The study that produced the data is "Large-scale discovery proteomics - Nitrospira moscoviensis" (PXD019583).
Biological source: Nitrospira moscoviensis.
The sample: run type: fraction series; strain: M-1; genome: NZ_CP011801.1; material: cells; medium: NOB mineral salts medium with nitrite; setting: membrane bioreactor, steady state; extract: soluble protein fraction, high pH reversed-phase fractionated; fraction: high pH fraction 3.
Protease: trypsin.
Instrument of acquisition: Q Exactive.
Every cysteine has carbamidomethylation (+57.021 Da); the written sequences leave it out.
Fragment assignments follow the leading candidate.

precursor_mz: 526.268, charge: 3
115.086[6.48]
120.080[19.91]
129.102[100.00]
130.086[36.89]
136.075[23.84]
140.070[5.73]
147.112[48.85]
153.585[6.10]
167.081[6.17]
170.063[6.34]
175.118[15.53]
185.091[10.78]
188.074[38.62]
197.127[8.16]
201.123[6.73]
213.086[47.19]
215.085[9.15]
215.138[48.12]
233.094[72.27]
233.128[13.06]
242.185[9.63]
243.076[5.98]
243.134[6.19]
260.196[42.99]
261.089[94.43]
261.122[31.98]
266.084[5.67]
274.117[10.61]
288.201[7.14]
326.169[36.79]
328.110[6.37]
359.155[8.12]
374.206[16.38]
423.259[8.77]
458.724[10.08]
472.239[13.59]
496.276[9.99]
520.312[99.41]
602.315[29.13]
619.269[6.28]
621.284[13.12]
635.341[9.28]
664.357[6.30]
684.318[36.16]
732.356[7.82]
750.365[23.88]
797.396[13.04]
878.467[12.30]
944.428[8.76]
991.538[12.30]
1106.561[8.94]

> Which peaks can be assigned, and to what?
147.112 y1, 260.196 y2, 423.259 y3, 520.312 y4, 635.341 y5, 750.365 y6, 878.467 y7, 991.538 y8, 496.276 y8^2, 1106.561 y9, 602.315 y10^2, 261.089 b2, 129.102 y1-H2O, 130.086 y1-NH3, 242.185 y2-H2O, 732.356 y6-H2O, 243.076 b2-H2O, 233.094 a2, 185.091 internal PD-CO, 213.086 internal PD, 215.138 internal EL-CO, 233.128 internal PY-CO, 243.134 internal EL, 261.122 internal PY, 326.169 internal LPD, 359.155 internal KDD, 374.206 internal PYL, 472.239 internal DLKD, 684.318 internal PDLKDD, 136.075 Imm-Y

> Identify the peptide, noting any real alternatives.
MELPDLKDDPYLK [high]

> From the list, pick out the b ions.
b2.